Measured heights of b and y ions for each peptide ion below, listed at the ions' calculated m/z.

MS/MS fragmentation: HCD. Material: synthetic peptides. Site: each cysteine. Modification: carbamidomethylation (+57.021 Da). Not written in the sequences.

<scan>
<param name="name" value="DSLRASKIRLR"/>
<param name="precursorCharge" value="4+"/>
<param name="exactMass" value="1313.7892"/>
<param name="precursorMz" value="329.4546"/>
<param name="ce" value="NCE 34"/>
<mzs>400.595 371.584 333.889 175.119 422.280 279.198 343.245 386.761 288.203 203.066 222.656</mzs>
<intensities>100.0 92.0 32.0 30.0 28.0 20.0 19.0 19.0 10.0 3.0 1.0</intensities>
<assignment>"y10³⁺" "y9³⁺" "y8³⁺" "y1" "y7²⁺" "y4²⁺" "y5²⁺" "y6²⁺" "y2" "b2" "y3²⁺"</assignment>
</scan>

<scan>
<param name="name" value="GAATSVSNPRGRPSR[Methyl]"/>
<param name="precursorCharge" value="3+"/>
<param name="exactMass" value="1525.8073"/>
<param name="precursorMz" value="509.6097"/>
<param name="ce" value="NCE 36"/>
<mzs>613.839 664.363 699.882 129.066 570.323 200.103 520.789 577.805 420.252 301.151 189.135 477.273</mzs>
<intensities>100.0 96.0 60.0 56.0 30.0 28.0 28.0 9.0 8.0 7.0 4.0 4.0</intensities>
<assignment>"y11²⁺" "y12²⁺" "y13²⁺" "b2" "y10²⁺" "b3" "y9²⁺" "b12²⁺" "y7²⁺" "b4" "y1" "y8²⁺"</assignment>
</scan>

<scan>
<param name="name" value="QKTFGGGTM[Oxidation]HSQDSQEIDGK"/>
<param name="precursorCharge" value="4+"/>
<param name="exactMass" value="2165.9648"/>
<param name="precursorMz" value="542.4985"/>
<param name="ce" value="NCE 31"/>
<mzs>204.134 561.288 319.161 432.245 739.820 689.346 696.304 562.298 831.855 147.113 776.378 891.405 803.849 803.344 574.761 777.389 622.281 680.309 1106.496 655.287 774.833 905.389 216.626 695.799 358.208 493.549 638.791 955.913 464.538 746.323 924.424 257.161 383.510 388.693 415.190 505.277 579.250 619.320 868.371 1019.464</mzs>
<intensities>100.0 94.0 76.0 67.0 27.0 24.0 22.0 21.0 18.0 15.0 15.0 12.0 10.0 9.0 8.0 8.0 7.0 7.0 7.0 6.0 6.0 6.0 5.0 5.0 4.0 4.0 4.0 4.0 3.0 3.0 3.0 2.0 2.0 2.0 2.0 2.0 2.0 2.0 2.0 2.0</intensities>
<assignment>"y2" "y5" "y3" "y4" "b14²⁺" "y6" "b13²⁺" "b5" "y16²⁺" "y1" "y7" "y8" "b15²⁺" "y15²⁺" "b11²⁺" "b8" "y11²⁺" "y19³⁺" "y10" "b18³⁺" "y14²⁺" "y17²⁺" "y4²⁺" "y12²⁺" "b3" "b14³⁺" "b12²⁺" "y18²⁺" "b13³⁺" "y13²⁺" "b9" "b2" "b11³⁺" "y7²⁺" "y11³⁺" "b4" "b16³⁺" "b6" "b16²⁺" "y9"</assignment>
</scan>

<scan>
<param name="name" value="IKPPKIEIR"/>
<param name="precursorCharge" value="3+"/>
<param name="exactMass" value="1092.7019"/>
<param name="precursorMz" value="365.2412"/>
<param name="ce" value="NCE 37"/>
<mzs>755.477 530.330 288.203 658.425 378.242 175.119 417.246 426.769 339.239 329.716 852.530 242.186 209.126 436.292</mzs>
<intensities>100.0 78.0 74.0 54.0 40.0 34.0 26.0 19.0 11.0 10.0 4.0 3.0 2.0 2.0</intensities>
<assignment>"y6" "y4" "y2" "y5" "y6²⁺" "y1" "y3" "y7²⁺" "b3" "y5²⁺" "y7" "b2" "y3²⁺" "b4"</assignment>
</scan>

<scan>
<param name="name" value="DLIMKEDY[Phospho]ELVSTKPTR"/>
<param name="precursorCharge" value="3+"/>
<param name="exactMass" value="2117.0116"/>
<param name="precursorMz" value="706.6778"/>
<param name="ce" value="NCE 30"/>
<mzs>689.394 888.916 823.395 345.201 373.219 1217.480 788.462 342.202 229.118 1330.564 602.362 945.458 759.348 501.314 394.735 1088.437 175.119 901.547 451.277 637.313 609.243 694.826 473.243 845.407 1429.632</mzs>
<intensities>100.0 53.0 45.0 42.0 40.0 40.0 31.0 28.0 25.0 23.0 18.0 18.0 16.0 14.0 13.0 10.0 9.0 9.0 8.0 8.0 7.0 7.0 6.0 6.0 6.0</intensities>
<assignment>"y6" "y14²⁺" "y13²⁺" "y6²⁺" "y3" "b9" "y7" "b3" "b2" "b10" "y5" "y15²⁺" "y12²⁺" "y4" "y7²⁺" "b8" "y1" "y8" "y8²⁺" "y10²⁺" "b9²⁺" "y11²⁺" "b4" "b7" "b11"</assignment>
</scan>

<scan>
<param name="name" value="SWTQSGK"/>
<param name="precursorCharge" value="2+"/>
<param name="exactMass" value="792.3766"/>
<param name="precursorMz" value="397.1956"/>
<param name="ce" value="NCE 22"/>
<mzs>520.273 274.119 291.166 353.680 419.225 706.352 204.134 375.166</mzs>
<intensities>100.0 34.0 7.0 5.0 5.0 3.0 2.0 1.0</intensities>
<assignment>"y5" "b2" "y3" "y6²⁺" "y4" "y6" "y2" "b3"</assignment>
</scan>

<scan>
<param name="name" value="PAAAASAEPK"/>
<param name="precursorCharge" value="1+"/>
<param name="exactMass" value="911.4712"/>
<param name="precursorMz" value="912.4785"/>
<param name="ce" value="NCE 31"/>
<mzs>669.320 311.171 382.208 244.166 531.277 540.278 240.134 469.241 444.245 602.314 673.352 744.389 169.097 373.208 766.373 147.113</mzs>
<intensities>100.0 41.0 39.0 33.0 28.0 27.0 26.0 26.0 17.0 14.0 9.0 8.0 7.0 7.0 6.0 3.0</intensities>
<assignment>"b8" "b4" "b5" "y2" "y5" "b7" "b3" "b6" "y4" "y6" "y7" "y8" "b2" "y3" "b9" "y1"</assignment>
</scan>

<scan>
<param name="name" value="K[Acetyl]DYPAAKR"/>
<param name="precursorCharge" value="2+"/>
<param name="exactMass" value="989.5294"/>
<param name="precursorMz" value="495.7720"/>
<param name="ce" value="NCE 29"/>
<mzs>542.341 286.140 705.404 820.431 449.203 353.206 175.119 445.288 271.674 303.214 374.251 410.719</mzs>
<intensities>100.0 65.0 57.0 29.0 28.0 20.0 15.0 9.0 8.0 6.0 6.0 1.0</intensities>
<assignment>"y5" "b2" "y6" "y7" "b3" "y6²⁺" "y1" "y4" "y5²⁺" "y2" "y3" "y7²⁺"</assignment>
</scan>

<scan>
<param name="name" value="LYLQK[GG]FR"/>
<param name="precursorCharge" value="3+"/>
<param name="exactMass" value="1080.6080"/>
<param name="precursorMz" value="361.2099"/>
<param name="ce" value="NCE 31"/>
<mzs>692.384 564.325 322.187 277.155 175.119 805.468 403.238</mzs>
<intensities>100.0 73.0 51.0 32.0 29.0 20.0 2.0</intensities>
<assignment>"y4" "y3" "y2" "b2" "y1" "y5" "y5²⁺"</assignment>
</scan>

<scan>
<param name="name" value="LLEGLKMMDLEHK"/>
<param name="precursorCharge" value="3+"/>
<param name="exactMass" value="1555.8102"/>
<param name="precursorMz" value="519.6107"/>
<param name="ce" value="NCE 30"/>
<mzs>665.828 722.370 227.175 601.307 903.406 284.172 772.366 526.298 516.254 641.325 147.113 1031.501 413.214 572.796 263.653 356.218 452.207 785.459 1201.607</mzs>
<intensities>100.0 48.0 34.0 32.0 28.0 27.0 19.0 16.0 13.0 13.0 11.0 10.0 5.0 4.0 2.0 2.0 2.0 2.0 2.0</intensities>
<assignment>"y11²⁺" "y12²⁺" "b2" "y10²⁺" "y7" "y2" "y6" "y4" "y8²⁺" "y5" "y1" "y8" "y3" "y9²⁺" "y4²⁺" "b3" "y7²⁺" "b7" "y10"</assignment>
</scan>

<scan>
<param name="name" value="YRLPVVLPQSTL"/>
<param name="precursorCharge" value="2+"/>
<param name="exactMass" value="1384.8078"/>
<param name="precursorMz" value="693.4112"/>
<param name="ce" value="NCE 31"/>
<mzs>841.529 545.293 728.445 1066.651 233.150 629.377 658.377 1153.673 320.182 421.268 433.256 132.102 448.240 469.795 364.726 577.340</mzs>
<intensities>100.0 37.0 32.0 14.0 9.0 9.0 7.0 6.0 4.0 3.0 3.0 2.0 2.0 2.0 1.0 1.0</intensities>
<assignment>"b7" "y5" "b6" "y10" "y2" "b5" "y6" "b10" "y3" "b7²⁺" "b3" "y1" "y4" "b8²⁺" "b6²⁺" "b10²⁺"</assignment>
</scan>

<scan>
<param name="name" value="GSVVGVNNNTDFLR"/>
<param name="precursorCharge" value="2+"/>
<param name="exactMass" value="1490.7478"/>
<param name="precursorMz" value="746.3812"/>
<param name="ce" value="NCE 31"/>
<mzs>1149.565 993.475 244.129 175.119 435.271 879.432 1092.543 1248.633 765.389 651.346 400.219 343.198 550.298 624.820 288.203 497.241 499.287 145.061 613.330</mzs>
<intensities>100.0 70.7 37.0 34.8 26.1 22.8 19.6 17.4 15.2 12.0 9.8 8.7 8.7 7.6 6.5 3.3 3.3 2.2 1.1</intensities>
<assignment>"y10" "y8" "b3" "y1" "y3" "y7" "y9" "y11" "y6" "y5" "b5" "b4" "y4" "y11²⁺" "y2" "y8²⁺" "b6" "b2" "b7"</assignment>
</scan>

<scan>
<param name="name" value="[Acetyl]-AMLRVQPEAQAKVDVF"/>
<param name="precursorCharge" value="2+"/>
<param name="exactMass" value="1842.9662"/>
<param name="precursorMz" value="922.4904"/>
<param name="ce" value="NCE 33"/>
<mzs>741.408 790.417 1237.636 732.903 1166.599 967.503 1038.540 514.281 613.349 607.345 245.095 839.951 1365.731 358.180 619.322 678.382 265.155 484.255 166.086 519.774 838.460 1103.573 583.803 877.478</mzs>
<intensities>100.0 57.0 40.0 38.0 30.0 29.0 26.0 14.0 12.0 10.0 8.0 8.0 8.0 5.0 5.0 5.0 4.0 4.0 3.0 3.0 3.0 3.0 1.0 1.0</intensities>
<assignment>"b6" "b14²⁺" "b11" "b13²⁺" "b10" "b8" "b9" "b4" "b5" "y5" "b2" "b15²⁺" "b12" "b3" "b11²⁺" "y6" "y2" "b8²⁺" "y1" "b9²⁺" "b7" "y10" "b10²⁺" "y8"</assignment>
</scan>

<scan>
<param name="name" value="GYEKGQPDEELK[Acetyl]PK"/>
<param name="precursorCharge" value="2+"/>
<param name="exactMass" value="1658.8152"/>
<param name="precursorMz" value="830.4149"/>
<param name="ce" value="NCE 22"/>
<mzs>997.520 663.310 1416.664 244.166 1182.600 655.851 720.372 1125.579 478.230 708.836 785.440 350.135 414.271 875.389 535.251 221.092 527.355 1133.475 1246.559 1004.432</mzs>
<intensities>100.0 77.0 63.0 62.0 58.0 44.0 25.0 12.0 11.0 11.0 11.0 10.0 10.0 10.0 9.0 5.0 5.0 5.0 5.0 4.0</intensities>
<assignment>"y8" "b6" "b12" "y2" "y10" "y11²⁺" "y12²⁺" "y9" "b4" "b12²⁺" "y6" "b3" "y3" "b8" "b5" "b2" "y4" "b10" "b11" "b9"</assignment>
</scan>